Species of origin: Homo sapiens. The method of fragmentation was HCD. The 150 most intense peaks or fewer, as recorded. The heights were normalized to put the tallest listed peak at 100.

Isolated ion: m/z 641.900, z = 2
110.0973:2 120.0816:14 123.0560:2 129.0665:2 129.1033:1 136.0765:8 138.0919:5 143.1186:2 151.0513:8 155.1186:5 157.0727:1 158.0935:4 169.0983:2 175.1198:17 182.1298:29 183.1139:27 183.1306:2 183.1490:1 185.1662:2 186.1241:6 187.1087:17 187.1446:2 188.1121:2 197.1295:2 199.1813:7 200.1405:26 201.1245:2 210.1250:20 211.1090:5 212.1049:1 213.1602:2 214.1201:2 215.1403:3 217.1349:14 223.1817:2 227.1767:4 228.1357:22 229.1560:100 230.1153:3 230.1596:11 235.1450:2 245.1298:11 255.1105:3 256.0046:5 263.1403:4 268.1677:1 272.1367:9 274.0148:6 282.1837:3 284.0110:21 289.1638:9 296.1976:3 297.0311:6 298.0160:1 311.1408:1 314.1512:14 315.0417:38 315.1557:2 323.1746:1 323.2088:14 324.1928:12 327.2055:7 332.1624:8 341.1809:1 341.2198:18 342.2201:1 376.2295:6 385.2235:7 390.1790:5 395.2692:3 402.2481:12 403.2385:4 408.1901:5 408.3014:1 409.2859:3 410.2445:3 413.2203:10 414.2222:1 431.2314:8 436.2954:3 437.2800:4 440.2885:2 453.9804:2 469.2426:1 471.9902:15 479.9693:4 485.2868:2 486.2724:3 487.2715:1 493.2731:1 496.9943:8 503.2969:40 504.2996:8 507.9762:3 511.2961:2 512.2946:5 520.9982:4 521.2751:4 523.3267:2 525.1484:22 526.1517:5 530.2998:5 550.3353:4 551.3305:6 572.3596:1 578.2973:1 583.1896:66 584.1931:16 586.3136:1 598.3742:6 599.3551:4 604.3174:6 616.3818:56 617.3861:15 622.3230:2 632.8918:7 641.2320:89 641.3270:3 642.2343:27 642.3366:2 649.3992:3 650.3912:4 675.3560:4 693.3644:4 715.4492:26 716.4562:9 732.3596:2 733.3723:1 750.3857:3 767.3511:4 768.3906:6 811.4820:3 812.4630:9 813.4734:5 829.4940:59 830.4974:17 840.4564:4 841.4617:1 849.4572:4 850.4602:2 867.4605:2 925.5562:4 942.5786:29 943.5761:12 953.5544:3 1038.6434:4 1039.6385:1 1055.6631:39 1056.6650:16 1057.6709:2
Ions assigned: 175.1198 (y1 +R), 289.1638 (y2 +N), 402.2481 (y3 +L), 503.2969 (y4 +T), 616.3818 (y5 +L), 715.4492 (y6 +V), 829.4940 (y7 +N), 942.5786 (y8 +L), 1055.6631 (y9 +L), 228.1357 (b2 +QV), 341.2198 (b3 +L), 158.0935 (y1-NH3), 272.1367 (y2-NH3), 385.2235 (y3-NH3), 485.2868 (y4-H2O), 486.2724 (y4-NH3), 598.3742 (y5-H2O), 599.3551 (y5-NH3), 811.4820 (y7-H2O), 812.4630 (y7-NH3), 925.5562 (y8-NH3), 1038.6434 (y9-NH3), 210.1250 (b2-H2O), 211.1090 (b2-NH3), 323.2088 (b3-H2O), 324.1928 (b3-NH3), 436.2954 (b4-H2O), 437.2800 (b4-NH3), 550.3353 (b5-H2O), 650.3912 (b6-NH3), 200.1405 (a2), 632.8918 (p-H2O++), 185.1662 (VL-CO internal), 186.1241 (NV-CO internal), 187.1446 (LT-CO internal), 197.1295 (LT-H2O internal), 199.1813 (LL-CO internal), 213.1602 (VL internal), 214.1201 (NV internal), 215.1403 (LT internal), 227.1767 (LL internal), 327.2055 (LNV internal), 440.2885 (VLLN internal), 342.2201 (b3 13C), 487.2715 (y4-NH3 13C), 504.2996 (y4 13C), 617.3861 (y5 13C), 716.4562 (y6 13C), 813.4734 (y7-NH3 13C), 830.4974 (y7 13C), 943.5761 (y8 13C), 1039.6385 (y9-NH3 13C), 1056.6650 (y9 13C), 1057.6709 (y9 13C2)
Suggested sequence: QVLLNVLTLNR
Posterior probability: 0.99
Mods: none | Calculated mass: 1281.7769 Da | Cleavages seen: 9 of 10 | From protein: Glutathione hydrolase 7 (GGT7, Q9UJ14) | Residues: 575-585 | Protein's organism: Homo sapiens | Precursor neutral mass: 1281.785 Da | Order taken from the database: Q1-V2